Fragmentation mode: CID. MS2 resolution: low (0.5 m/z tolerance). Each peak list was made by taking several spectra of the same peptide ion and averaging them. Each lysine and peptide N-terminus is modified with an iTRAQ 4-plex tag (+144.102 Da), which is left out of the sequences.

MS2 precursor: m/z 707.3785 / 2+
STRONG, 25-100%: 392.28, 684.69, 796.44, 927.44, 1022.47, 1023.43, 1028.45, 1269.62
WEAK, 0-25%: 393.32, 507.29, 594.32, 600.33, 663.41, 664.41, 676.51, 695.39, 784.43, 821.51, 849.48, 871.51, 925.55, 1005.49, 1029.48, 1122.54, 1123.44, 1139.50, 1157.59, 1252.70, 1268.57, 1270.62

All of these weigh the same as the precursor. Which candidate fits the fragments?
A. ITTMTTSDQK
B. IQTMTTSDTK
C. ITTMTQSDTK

B, sequence IQTMTTSDTK. The b and y ion matches total 1 for A, 9 for B and 5 for C.

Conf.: 99%
Fragment ions:
ion	m/z
y2+	392.28
y2+ isotope	393.32
y3+	507.29
y4+	594.32
b4-H2O+	600.33
y5+	695.39
y6+	796.44
y7+	927.44
b8-NH3+	1005.49
b8+	1022.47
b8+ isotope	1023.43
y8+	1028.45
y8+ isotope	1029.48
b9+	1123.44
y9-NH3+	1139.50